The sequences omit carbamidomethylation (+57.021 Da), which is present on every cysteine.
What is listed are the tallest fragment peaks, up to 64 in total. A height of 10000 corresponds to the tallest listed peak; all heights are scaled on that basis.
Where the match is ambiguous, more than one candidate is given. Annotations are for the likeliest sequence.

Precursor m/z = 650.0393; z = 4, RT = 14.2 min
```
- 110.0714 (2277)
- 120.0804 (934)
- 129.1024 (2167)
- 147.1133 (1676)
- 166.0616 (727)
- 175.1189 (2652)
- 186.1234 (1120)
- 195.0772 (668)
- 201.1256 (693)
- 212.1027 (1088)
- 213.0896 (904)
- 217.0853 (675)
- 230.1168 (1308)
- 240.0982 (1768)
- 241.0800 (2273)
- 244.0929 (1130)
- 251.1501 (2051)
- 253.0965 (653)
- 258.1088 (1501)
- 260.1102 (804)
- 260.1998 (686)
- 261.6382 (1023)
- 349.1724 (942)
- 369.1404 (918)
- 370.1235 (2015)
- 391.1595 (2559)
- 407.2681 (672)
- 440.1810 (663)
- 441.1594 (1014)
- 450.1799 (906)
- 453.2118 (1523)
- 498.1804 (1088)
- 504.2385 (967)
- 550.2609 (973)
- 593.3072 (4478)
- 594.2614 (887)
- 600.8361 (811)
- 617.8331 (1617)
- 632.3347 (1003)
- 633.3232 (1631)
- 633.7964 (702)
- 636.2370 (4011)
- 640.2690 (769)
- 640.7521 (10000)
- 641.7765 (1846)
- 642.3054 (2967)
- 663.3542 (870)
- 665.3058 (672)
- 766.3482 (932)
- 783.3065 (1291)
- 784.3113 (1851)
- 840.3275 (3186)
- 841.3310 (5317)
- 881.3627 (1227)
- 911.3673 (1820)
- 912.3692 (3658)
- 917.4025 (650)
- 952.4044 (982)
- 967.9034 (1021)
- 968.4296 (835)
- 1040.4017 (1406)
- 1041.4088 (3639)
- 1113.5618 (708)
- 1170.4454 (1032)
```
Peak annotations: 147.1133 = y1; 349.1724 = y3; 594.2614 = y5; 766.3482 = y7; 881.3627 = y8; 952.4044 = y9; 967.9034 = y17^2; 251.1501 = b2; 453.2118 = b4; 550.2609 = b5; 663.3542 = b6; 129.1024 = y1-18; 110.0714 = H immonium
First choice: LHDSPLTDENKEHEADTANMSDK, probable, 90%
Chemical formula: C105H165N31O44S; Mass error: -2.6 ppm; Matched intensity: 17%; Cleavages seen: 10 of 22; Protein match: N-alpha-acetyltransferase 15, NatA auxiliary subunit (NAA15, A0AAA9RY84)
Probably co-isolated: QEEAGFGECDR [z=2] - 175.1189 = y1; 258.1088 = b2; 450.1799 = y3; 636.2370 = y5; 783.3065 = y6; 840.3275 = y7; 911.3673 = y8

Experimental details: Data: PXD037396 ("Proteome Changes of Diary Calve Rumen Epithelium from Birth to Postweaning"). Sample: Bos taurus. Sample conditions: strain: Holstein; material: rumen epithelium. The protein sample was treated with trypsin for digestion. The instrument was Q Exactive HF, and the fragmentation method was HCD.